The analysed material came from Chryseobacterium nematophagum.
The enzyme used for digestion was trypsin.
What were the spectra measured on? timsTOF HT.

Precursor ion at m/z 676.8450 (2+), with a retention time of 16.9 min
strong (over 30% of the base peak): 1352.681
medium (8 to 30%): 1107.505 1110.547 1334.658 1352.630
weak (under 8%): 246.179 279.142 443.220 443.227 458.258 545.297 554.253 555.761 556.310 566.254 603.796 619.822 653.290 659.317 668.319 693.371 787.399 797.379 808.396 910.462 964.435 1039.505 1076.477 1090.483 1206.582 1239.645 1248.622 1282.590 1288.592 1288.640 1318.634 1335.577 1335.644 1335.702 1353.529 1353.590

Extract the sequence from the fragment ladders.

Charge 2+ and m/z 676.8450 put the neutral mass of the precursor at 1351.675 Da.

y series, read from the C-terminus, starting from water plus a proton (19.018):
y2 246.179: +227.161 = possibly K + V
y4 458.258: +212.079 = possibly D + P
y5 545.297: +87.039 = S
y7 797.379: +252.082 = possibly D + H
y8 910.462: +113.083 = L/I
y9 1039.505: +129.043 = E
y10 1110.547: +71.042 = A
From: last y ion; to: whole peptide (MH+); difference: 242.14 = possibly E + L/I, or K + N

b series, N-terminal end first, starting from the mass of a proton (1.007):
b(n) 443.227: +442.220 = an unassigned stretch
b(n) 556.310: +113.083 = L/I
b(n) 693.371: +137.061 = H
b(n) 808.396: +115.025 = D
b(n) 1107.505: +299.109 = an unassigned stretch
b(n) 1206.582: +99.077 = V
Gap from the last b ion to MH+ - H2O: 128.09 = K

These singly charged ions give only part of the sequence: [242.14]AELHDS[212.079]VK. L = Leu or Ile.

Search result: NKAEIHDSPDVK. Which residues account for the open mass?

NK accounts for the 242.14 gap (calc. 242.138).
PD accounts for the 212.079 gap (calc. 212.080).
Whole peptide: calculated 1351.673 Da, measured 1351.675.

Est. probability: 99%
Interpreted peaks:
1352.681 prec
1110.547 y10
1107.505 b10
797.379 y7
1039.505 y9
808.396 b7
545.297 y5
556.310 b5
1206.582 b11
910.462 y8
693.371 b6
668.319 prec-NH3^2
619.822 y11^2
458.258 y4
443.227 b4
554.253 b10^2
246.179 y2
603.796 b11^2
1090.483 b10-NH3